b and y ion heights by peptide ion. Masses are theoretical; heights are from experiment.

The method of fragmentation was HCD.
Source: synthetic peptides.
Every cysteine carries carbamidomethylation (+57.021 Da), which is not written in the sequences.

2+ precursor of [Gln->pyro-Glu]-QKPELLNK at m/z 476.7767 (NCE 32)
147.113 22 y1
240.134 85 b2
261.156 29 y2
337.187 4 b3
357.213 46 y6(2+)
374.240 20 y3
421.261 2 y7(2+)
466.230 7 b4
487.324 22 y4
579.314 12 b5
616.366 12 y5
692.398 9 b6
713.419 100 y6
806.441 3 b7

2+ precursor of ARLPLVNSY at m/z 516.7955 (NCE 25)
182.081 49 y1
228.146 5 b2
269.113 60 y2
325.721 5 b6(2+)
341.230 11 b3
382.742 13 b7(2+)
383.156 19 y3
426.259 29 b8(2+)
438.282 1 b4
482.225 3 y4
551.366 48 b5
650.435 100 b6
692.361 5 y6
764.478 78 b7
805.445 2 y7
851.510 34 b8

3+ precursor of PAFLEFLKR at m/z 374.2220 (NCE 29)
169.097 28 b2
175.119 39 y1
208.653 4 y3(2+)
282.187 18 y4(2+)
303.214 34 y2
316.166 30 b3
346.708 7 y5(2+)
403.250 32 y6(2+)
416.298 46 y3
429.250 12 b4
476.784 25 y7(2+)
512.303 26 y8(2+)
558.292 11 b5
563.366 68 y4
692.409 100 y5
705.361 1 b6
805.493 69 y6
952.561 5 y7

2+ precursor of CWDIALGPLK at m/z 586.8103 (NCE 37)
147.113 37 y1
260.197 11 y2
347.117 18 b2
357.250 48 y3
414.271 100 y4
462.144 43 b3
527.355 42 y5
575.228 2 b4
598.392 54 y6
646.265 2 b5
711.476 27 y7
816.371 2 b7
826.503 58 y8
1012.583 9 y9

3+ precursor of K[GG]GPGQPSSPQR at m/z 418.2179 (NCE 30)
175.119 12 y1
200.619 11 y3(2+)
227.624 5 b4(2+)
244.135 2 y4(2+)
291.653 5 b5(2+)
300.167 23 b2
303.178 5 y2
336.177 44 y6(2+)
397.219 3 b3
400.230 58 y3
454.241 21 b4
487.262 60 y4
574.294 55 y5
582.299 52 b5
671.347 100 y6
853.416 1 b8

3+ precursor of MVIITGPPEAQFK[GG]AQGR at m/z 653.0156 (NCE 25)
231.116 43 b2
232.140 5 y2
344.200 29 b3
360.199 4 y3
431.236 8 y4
457.284 7 b4
558.332 5 b5
615.353 2 b6
623.320 3 y10(2+)
671.847 76 y11(2+)
673.374 7 y5
700.357 58 y12(2+)
750.881 100 y13(2+)
807.423 52 y14(2+)
820.442 6 y6
863.965 42 y15(2+)
913.500 3 y16(2+)
948.501 5 y7
1019.538 6 y8
1245.633 12 y10

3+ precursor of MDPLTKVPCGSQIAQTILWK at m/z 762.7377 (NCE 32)
147.113 19 y1
247.075 39 b2
333.192 44 y2
344.127 8 b3
394.737 2 y6(2+)
446.276 35 y3
457.212 5 b4
558.259 8 b5
559.360 10 y4
657.813 5 b12(2+)
660.408 23 y5
686.354 5 b6
714.355 7 b13(2+)
751.395 41 y13(2+)
785.423 16 b7
788.466 32 y6
800.929 5 y14(2+)
859.504 100 y7
864.977 7 y15(2+)
915.501 18 y16(2+)
972.043 7 y17(2+)
972.588 42 y8
1020.569 21 y18(2+)
1042.506 3 b9
1070.550 4 b19(2+)
1078.083 2 y19(2+)
1099.527 2 b10
1100.646 8 y9
1186.559 2 b11
1244.700 7 y11
1314.618 5 b12
1404.730 3 y12
1501.783 45 y13
1600.852 3 y14

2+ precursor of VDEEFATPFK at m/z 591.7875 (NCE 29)
147.113 11 y1
215.103 80 b2
294.181 8 y2
344.145 22 b3
355.697 3 y6(2+)
391.234 100 y3
473.188 11 b4
492.282 41 y4
563.319 39 y5
620.256 3 b5
691.293 1 b6
710.387 76 y6
839.430 48 y7
968.472 85 y8
1083.499 88 y9

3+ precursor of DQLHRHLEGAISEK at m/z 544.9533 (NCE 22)
147.113 38 y1
244.093 45 b2
276.155 7 y2
325.672 5 b5(2+)
357.177 12 b3
363.187 7 y3
394.202 34 b6(2+)
423.732 12 y8(2+)
450.744 59 b7(2+)
492.261 19 y9(2+)
494.236 14 b4
515.265 55 b8(2+)
543.776 5 b9(2+)
570.312 47 y10(2+)
579.294 33 b10(2+)
604.330 33 y6
635.836 33 b11(2+)
638.841 93 y11(2+)
650.337 9 b5
679.352 26 b12(2+)
695.383 83 y12(2+)
733.373 47 y7
743.873 100 b13(2+)
787.396 16 b6
846.457 17 y8

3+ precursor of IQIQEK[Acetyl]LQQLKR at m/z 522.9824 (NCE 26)
175.119 2 y1
242.150 21 b2
355.234 2 b3
393.253 1 y6(2+)
416.298 1 y3
478.306 2 y7(2+)
542.827 7 y8(2+)
544.357 2 y4
606.857 20 y9(2+)
663.399 100 y10(2+)
672.415 3 y5
727.428 24 y11(2+)
785.499 2 y6
955.605 2 y7
1084.647 3 y8